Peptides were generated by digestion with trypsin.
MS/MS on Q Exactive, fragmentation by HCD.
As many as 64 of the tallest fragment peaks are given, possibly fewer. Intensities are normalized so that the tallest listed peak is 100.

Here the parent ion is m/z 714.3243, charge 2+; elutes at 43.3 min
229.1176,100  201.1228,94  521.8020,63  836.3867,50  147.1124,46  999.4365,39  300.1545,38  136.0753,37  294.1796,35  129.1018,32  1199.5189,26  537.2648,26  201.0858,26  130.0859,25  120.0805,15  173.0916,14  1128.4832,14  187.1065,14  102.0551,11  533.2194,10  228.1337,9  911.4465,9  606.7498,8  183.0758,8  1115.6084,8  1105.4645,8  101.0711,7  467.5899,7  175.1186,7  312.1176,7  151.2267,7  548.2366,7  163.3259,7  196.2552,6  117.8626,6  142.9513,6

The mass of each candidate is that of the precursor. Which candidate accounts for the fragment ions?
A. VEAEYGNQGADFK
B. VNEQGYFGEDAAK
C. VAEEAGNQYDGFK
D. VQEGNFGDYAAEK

The answer is VEAEYGNQGADFK, option A. Counting the matched b and y ions gives 8 for A, 1 for B, 5 for C and 2 for D.

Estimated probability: 99%
Annotated peaks:
* 101.0711 = imm. Q
* 102.0551 = imm. E
* 120.0805 = imm. F
* 129.1018 = y1-H2O
* 130.0859 = y1-NH3
* 136.0753 = imm. Y
* 147.1124 = y1
* 173.0916 = int EA-CO
* 183.0758 = int EA-H2O
* 201.0858 = int EA
* 201.1228 = a2
* 229.1176 = b2
* 294.1796 = y2
* 300.1545 = b3
* 537.2648 = y5
* 836.3867 = y8
* 1128.4832 = y10
* 1199.5189 = y11